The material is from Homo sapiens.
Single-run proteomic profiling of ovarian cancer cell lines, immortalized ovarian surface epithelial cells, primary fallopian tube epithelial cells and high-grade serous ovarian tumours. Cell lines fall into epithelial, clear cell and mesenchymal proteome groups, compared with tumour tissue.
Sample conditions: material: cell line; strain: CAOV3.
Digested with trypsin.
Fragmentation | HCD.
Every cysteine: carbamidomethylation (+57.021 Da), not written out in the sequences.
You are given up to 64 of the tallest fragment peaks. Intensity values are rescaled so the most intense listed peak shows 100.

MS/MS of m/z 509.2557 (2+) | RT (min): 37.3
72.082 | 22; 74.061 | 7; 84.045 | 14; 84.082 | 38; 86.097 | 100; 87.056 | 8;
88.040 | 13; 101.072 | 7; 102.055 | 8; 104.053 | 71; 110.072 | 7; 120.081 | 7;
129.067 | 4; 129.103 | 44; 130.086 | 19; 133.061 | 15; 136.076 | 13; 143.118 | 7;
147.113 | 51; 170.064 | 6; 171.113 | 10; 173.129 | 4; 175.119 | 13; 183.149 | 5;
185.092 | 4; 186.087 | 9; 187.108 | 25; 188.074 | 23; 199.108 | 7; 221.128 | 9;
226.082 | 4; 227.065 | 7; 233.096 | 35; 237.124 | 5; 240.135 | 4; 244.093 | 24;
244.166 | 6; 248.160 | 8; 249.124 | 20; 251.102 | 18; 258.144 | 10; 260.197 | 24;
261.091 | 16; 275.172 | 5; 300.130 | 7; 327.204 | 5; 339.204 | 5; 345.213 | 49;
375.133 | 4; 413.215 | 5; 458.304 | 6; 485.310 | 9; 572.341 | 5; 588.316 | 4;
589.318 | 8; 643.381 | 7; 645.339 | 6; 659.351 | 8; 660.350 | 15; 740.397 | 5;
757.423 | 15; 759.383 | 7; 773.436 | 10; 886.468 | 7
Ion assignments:
  147.11 y1 +K
  248.16 y2 +T
  345.21 y3 +P
  572.34 y5 +NL
  643.38 y6 +A
  757.42 y7 +N
  886.47 y8 +E
  261.09 b2 +ME
  375.13 b3 +N
  129.10 y1-H2O
  130.09 y1-NH3
  327.20 y3-H2O
  740.40 y7-NH3
  233.10 a2
  171.11 int(PT-CO)
  186.09 int(NA)
  199.11 int(PT)
  226.08 int(EN-H2O)
  244.09 int(EN)
  300.13 int(NAN)
  413.22 int(NANL)
  74.06 imm(T)
  84.05 imm(E-H2O)
  84.08 imm(K-NH3)
  86.10 imm(L/I)
  87.06 imm(N)
  102.06 imm(E)
  104.05 imm(M)
Possible sequences: {"MENANLPTK": "confident, 99%"}
Molecular formula: C42H72N12O15S
Calculated monoisotopic mass: 1016.4961 Da
Intensity explained: 62%
Backbone bonds with an ion: 7 of 8
Protein match: Actin remodeling regulator NHS (NHS, Q6T4R5)
Organism: Homo sapiens
Observed mass: 1016.497 Da